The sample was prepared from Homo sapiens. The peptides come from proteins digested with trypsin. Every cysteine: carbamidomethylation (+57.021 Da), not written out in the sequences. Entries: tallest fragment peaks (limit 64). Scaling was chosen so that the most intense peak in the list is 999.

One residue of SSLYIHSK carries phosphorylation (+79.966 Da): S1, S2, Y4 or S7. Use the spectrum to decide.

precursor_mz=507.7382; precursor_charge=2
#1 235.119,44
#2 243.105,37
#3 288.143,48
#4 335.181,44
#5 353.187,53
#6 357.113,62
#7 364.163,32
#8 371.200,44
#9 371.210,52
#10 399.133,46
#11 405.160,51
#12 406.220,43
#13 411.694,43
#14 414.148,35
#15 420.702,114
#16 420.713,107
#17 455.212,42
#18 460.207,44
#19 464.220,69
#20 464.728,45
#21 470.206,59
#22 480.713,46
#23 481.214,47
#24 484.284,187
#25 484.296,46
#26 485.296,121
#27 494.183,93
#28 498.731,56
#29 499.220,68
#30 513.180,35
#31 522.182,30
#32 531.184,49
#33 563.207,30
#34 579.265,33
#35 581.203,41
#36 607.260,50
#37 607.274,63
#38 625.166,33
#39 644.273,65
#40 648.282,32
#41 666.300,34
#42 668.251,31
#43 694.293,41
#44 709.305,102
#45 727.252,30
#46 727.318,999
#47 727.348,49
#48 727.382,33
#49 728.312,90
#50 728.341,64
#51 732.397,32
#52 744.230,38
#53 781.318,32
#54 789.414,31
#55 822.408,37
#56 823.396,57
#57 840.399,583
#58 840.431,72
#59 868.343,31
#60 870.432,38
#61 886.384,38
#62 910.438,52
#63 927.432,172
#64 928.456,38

The ion evidence from y6²⁺ at 420.702, y5 at 727.318 and y6 at 840.399 matches a modified Y4 and not a modification on S2. Y4 fits y5 at 727.318, y6 at 840.399 and y7 at 927.432; the alternative, S1, fails to. y4 at 484.284, b4 at 531.184 and b5 at 644.273 can be matched with the modification on Y4, but not with it on S7. With the modification at Y4, the peptide reads SSLY[Phospho]IHSK.

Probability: 0.99
Peaks accounted for:
- 371.200: y3 +HSK
- 484.284: y4 +I
- 727.318: y5 +Y[Phospho]
- 364.163: y5²⁺
- 840.399: y6 +L
- 420.702: y6²⁺
- 927.432: y7 +S
- 464.220: y7²⁺
- 531.184: b4
- 644.273: b5 +I
- 781.318: b6 +H
- 868.343: b7 +S
- 353.187: y3-H2O
- 709.305: y5-H2O
- 411.694: y6-H2O²⁺
- 455.212: y7-H2O²⁺
- 513.180: b4-H2O
- 498.731: parent-H2O²⁺
- 499.220: parent-NH3²⁺
- 470.206: internal LY[Phospho]I
- 607.260: internal LY[Phospho]IH